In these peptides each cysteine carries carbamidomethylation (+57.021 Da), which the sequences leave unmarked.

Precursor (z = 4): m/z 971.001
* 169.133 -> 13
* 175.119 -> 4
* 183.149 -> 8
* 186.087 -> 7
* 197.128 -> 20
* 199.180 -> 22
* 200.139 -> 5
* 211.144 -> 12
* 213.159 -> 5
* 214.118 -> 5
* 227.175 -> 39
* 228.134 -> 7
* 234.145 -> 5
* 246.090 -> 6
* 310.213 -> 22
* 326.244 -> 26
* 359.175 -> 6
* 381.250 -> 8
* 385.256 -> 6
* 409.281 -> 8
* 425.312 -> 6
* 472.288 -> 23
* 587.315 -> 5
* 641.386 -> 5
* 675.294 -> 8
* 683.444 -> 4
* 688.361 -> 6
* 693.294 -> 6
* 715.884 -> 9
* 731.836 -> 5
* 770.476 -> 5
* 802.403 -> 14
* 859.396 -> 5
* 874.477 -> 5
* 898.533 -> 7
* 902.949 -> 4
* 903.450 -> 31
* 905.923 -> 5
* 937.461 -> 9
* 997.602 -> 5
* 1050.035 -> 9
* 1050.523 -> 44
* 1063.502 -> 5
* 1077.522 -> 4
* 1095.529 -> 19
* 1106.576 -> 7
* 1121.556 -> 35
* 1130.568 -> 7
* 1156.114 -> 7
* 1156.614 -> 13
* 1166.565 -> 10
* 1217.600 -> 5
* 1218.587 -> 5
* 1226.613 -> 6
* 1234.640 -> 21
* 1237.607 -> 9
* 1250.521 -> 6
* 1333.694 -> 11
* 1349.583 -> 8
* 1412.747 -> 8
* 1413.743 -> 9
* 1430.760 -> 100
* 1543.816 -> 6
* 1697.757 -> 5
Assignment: LLVVTDPNTDHQPIMEASYVNIPVIAFTNTDSPLR
Est. probability: 0.99
Next best: none found
Mods: none; Matched intensity: 69%; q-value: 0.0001; Observed mass: 3879.975 Da
Interpreted peaks:
169.133 → PV-CO internal
175.119 → y1
183.149 → PI-CO internal
197.128 → PV internal
199.180 → a2
211.144 → PI internal
213.159 → LV internal
214.118 → VN internal
227.175 → b2
228.134 → y4-NH3++
310.213 → IPV internal
326.244 → b3
381.250 → PVIA internal
385.256 → y3
425.312 → b4
472.288 → y4
587.315 → y5
641.386 → b6
688.361 → y6
693.294 → PNTDHQ internal
715.884 → y13++
802.403 → y7
903.450 → y8
1050.523 → y9
1121.556 → y10
1234.640 → y11
1412.747 → y13-H2O
1413.743 → y13-NH3
1430.760 → y13
1543.816 → b14
Probably mixed in: NMITGTSQADCAVLIVAAGTGEFEAGISK, charge 3, m/z 971.14; its peaks: y2 234.145, b2 246.090, b3 359.175, y9 937.461, y11 1095.529, y12 1166.565, y13 1237.607, b12 1250.521, b13 1349.583

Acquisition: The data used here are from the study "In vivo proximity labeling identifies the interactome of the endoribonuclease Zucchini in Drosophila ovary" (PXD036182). Sample: Drosophila melanogaster. Protein cleavage by trypsin. MS instrument: Orbitrap Eclipse | fragmentation: HCD.